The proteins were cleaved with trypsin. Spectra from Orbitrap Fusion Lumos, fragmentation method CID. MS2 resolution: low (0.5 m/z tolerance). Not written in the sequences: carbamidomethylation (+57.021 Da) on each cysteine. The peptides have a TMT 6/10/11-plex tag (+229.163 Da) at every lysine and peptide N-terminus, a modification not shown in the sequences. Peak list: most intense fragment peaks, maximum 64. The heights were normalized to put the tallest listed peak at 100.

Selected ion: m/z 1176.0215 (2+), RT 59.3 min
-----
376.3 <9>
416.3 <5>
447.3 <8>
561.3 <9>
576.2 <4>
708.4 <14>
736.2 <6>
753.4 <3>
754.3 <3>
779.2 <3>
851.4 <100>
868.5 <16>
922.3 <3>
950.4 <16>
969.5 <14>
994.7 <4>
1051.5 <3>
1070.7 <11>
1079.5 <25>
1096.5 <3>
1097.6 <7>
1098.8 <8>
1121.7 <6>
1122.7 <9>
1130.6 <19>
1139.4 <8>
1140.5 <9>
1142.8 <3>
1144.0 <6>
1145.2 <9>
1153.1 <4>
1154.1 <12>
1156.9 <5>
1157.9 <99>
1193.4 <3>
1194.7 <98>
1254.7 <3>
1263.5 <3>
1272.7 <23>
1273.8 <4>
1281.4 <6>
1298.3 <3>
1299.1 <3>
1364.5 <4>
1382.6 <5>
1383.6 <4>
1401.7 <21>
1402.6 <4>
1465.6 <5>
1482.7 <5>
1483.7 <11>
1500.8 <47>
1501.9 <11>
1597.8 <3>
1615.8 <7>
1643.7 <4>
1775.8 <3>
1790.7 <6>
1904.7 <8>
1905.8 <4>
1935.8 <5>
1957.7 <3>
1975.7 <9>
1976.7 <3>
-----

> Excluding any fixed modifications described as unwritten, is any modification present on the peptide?
No, there is none to report.

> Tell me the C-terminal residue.
K, that is, lysine.

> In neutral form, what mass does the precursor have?
(m/z − 1.00728) × 2 = 2350.028 Da.

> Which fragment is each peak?
m/z 376.3: y1 +K
m/z 447.3: y2 +A
m/z 561.3: y3 +N
m/z 708.4: y4 +F
m/z 868.5: y5 +C
m/z 969.5: y6 +T
m/z 1070.7: y7 +T
m/z 1272.7: y9 +DS
m/z 1401.7: y10 +E
m/z 1500.8: y11 +V
m/z 1615.8: y12 +D
m/z 1775.8: y13 +C
m/z 1935.8: y14 +C
m/z 416.3: b2 +GE
m/z 576.2: b3 +C
m/z 736.2: b4 +C
m/z 851.4: b5 +D
m/z 950.4: b6 +V
m/z 1079.5: b7 +E
m/z 1194.7: b8 +D
m/z 1281.4: b9 +S
m/z 1382.6: b10 +T
m/z 1643.7: b12 +TC
m/z 1790.7: b13 +F
m/z 1904.7: b14 +N
m/z 1975.7: b15 +A
m/z 1140.5: y8-NH3
m/z 1254.7: y9-H2O
m/z 1482.7: y11-H2O
m/z 1597.8: y12-H2O
m/z 1263.5: b9-H2O
m/z 1364.5: b10-H2O
m/z 1465.6: b11-H2O
m/z 1957.7: b15-H2O
m/z 922.3: a6
m/z 1051.5: a7
m/z 1483.7: b11 or y11-NH3
m/z 1273.8: y9+i
m/z 1402.6: y10+i
m/z 1501.9: y11+i
m/z 1905.8: b14+i
m/z 1976.7: b15+i

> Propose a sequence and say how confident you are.
#1 GECCDVEDSTTCFNAK	99%

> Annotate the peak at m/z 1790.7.
What appears at m/z 1790.7 is b13, namely the first 13 residues (GECCDVEDSTTCF), charge 1+.

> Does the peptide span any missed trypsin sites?
No, none.

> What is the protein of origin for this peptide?
Vitamin D-binding protein (GC, P02774), residues 373 to 388.

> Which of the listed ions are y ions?
y1, y2, y3, y4, y5, y6, y7, y9, y10, y11, y12, y13 and y14.